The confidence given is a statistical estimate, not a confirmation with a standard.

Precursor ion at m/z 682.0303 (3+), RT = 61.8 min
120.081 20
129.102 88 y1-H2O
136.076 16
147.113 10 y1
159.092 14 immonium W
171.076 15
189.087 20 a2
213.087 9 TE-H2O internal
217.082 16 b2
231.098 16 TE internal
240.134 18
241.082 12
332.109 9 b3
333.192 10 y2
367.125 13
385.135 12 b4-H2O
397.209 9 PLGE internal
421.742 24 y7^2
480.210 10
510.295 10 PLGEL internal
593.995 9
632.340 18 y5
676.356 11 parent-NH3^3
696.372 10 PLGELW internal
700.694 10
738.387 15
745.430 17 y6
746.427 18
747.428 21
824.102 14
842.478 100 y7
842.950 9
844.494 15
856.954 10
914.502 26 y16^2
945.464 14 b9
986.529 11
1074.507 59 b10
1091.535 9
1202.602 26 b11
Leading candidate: SEDAIRTATEKPLGELWK, near certain, 99%
Calculated monoisotopic mass: 2043.0637 Da
Precursor mass error: +2.6 ppm
Explained intensity: 69%
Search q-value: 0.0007
Observed mass: 2043.069 Da

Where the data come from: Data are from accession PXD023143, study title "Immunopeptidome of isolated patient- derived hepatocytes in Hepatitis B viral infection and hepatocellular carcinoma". The sample originates from Homo sapiens. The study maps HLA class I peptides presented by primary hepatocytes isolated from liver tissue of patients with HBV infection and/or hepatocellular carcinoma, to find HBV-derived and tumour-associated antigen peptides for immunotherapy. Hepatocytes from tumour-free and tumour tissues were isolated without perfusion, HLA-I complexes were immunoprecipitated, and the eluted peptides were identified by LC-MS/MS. Sample conditions: extract: HLA-I bound peptides (immunoprecipitation). Digestion: none; peptides measured without protease treatment. Recorded with HCD fragmentation (instrument: Orbitrap Fusion Lumos).